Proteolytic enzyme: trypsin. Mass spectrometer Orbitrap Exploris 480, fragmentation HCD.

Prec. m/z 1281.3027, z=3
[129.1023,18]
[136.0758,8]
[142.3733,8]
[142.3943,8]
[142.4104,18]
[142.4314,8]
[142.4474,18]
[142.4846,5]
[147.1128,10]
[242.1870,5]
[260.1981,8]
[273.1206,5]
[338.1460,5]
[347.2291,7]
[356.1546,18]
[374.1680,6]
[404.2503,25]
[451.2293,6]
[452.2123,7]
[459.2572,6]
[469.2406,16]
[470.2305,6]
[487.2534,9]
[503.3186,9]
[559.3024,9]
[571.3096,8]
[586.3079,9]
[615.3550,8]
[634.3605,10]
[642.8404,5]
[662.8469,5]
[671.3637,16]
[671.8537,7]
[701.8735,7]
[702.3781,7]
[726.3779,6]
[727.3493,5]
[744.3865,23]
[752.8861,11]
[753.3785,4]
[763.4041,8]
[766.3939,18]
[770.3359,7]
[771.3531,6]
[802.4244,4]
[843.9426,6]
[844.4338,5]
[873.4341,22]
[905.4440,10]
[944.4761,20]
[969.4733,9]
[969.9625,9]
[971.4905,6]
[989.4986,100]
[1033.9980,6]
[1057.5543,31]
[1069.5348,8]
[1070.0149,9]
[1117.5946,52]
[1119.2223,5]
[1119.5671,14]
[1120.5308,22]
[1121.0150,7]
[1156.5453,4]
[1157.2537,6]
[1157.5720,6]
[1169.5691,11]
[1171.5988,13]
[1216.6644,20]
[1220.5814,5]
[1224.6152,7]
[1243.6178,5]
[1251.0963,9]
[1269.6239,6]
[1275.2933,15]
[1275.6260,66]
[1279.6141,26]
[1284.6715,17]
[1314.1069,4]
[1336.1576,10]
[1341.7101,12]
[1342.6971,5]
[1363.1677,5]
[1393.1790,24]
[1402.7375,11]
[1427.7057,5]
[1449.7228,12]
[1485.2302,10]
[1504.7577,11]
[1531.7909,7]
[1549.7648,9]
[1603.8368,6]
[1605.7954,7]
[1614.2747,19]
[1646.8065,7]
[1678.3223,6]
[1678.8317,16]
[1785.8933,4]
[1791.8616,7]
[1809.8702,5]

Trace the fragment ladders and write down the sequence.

Given a precursor m/z of 1281.3027 and a charge of 3+, the neutral mass equals 3840.886 Da.

y series (read from the C-terminus; start 19.018, water plus a proton):
y1 147.1128: +128.0950 = K
y2 260.1981: +113.0853 = L/I
y3 347.2291: +87.0310 = S
y4 404.2503: +57.0212 = G
y5 503.3186: +99.0683 = V
y6 634.3605: +131.0419 = M
y7 763.4041: +129.0436 = E
y9 989.4986: +226.0945 = a gap consistent with E + P
y10 1117.5946: +128.0960 = K
y11 1216.6644: +99.0698 = V
y12 1402.7375: +186.0731 = W
y13 1531.7909: +129.0534 = E
y14 1646.8065: +115.0156 = D
y15 1809.8702: +163.0637 = Y
Subtracting the last y ion from MH+: 2032.02 = a gap of unknown composition

Here is the b series, read from the N-terminus and starting from a proton (1.007):
b? 273.1206: +272.1133 = a gap of unknown composition
b? 374.1680: +101.0474 = T
b? 487.2534: +113.0854 = L/I
b? 615.3550: +128.1016 = K
b? 744.3865: +129.0315 = E
b? 873.4341: +129.0476 = E
b? 944.4761: +71.0420 = A
b? 1057.5543: +113.0782 = L/I
b? 1171.5988: +114.0445 = N
b? 1284.6715: +113.0727 = L/I
b? 1341.7101: +57.0386 = G
b? 1504.7577: +163.0476 = Y
b? 1603.8368: +99.0791 = V

Joining the ladders at b 1603.8368 and y 1809.8702: 429.19 = a gap of unknown composition

These steps get as far as [272.1133 Da]TLKEEALNLGYV[429.19 Da]YDEWVK[226.0945 Da]EMVGSLK, leaving the gaps open. Mass does not tell L from I, so L stands for either.

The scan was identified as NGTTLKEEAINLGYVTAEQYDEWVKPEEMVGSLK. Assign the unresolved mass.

NGT accounts for the 272.1133 gap (calc. 272.112).
TAEQ accounts for the 429.19 gap (calc. 429.186).
PE accounts for the 226.0945 gap (calc. 226.095).
The peptide's calculated mass is 3840.877 Da.

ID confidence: secure
Peak annotations:
989.50	y9+
1275.63	p-NH3+++
1117.59	y10+
1057.55	b10+
1279.61	y22++
404.25	y4+
1393.18	y24++
744.39	b7+
873.43	b8+
944.48	b9+
1216.66	y11+
1614.27	y28++
129.10	y1-H2O+
356.15	b4-H2O+
766.39	y13++
1284.67	b12+
671.36	b13++
1678.83	y29++ iso1
469.24	b5-H2O+
1275.29	p-H2O+++
1171.60	b11+
1341.71	b13+
1449.72	y25++
1169.57	y20++
1402.74	y12+
752.89	b14++
1504.76	b14+
1485.23	y26++
634.36	y6+
1336.16	y23++
905.44	y15++
147.11	y1+
503.32	y5+
1549.76	y27++
559.30	y10++
586.31	b11++
969.47	y16++
1251.10	y21++
487.25	b5+
763.40	y7+
136.08	Imm-Y
615.36	b6+
260.20	y2+
1531.79	y13+
1791.86	b32++
1646.81	y14+
702.38	y12++ iso1
347.23	y3+
701.87	y12++
1603.84	b15+
374.17	b4+
971.49	y9-H2O+
843.94	b16-H2O++
1678.32	y29++
459.26	a5+
1034.00	y17++
470.23	b5-NH3+
726.38	b7-H2O+
1363.17	b24++
1809.87	y15+
273.12	b3+
642.84	b12++
844.43	b16-NH3++
1220.58	b22++
242.19	y2-H2O+
662.85	b13-NH3++
802.42	b15++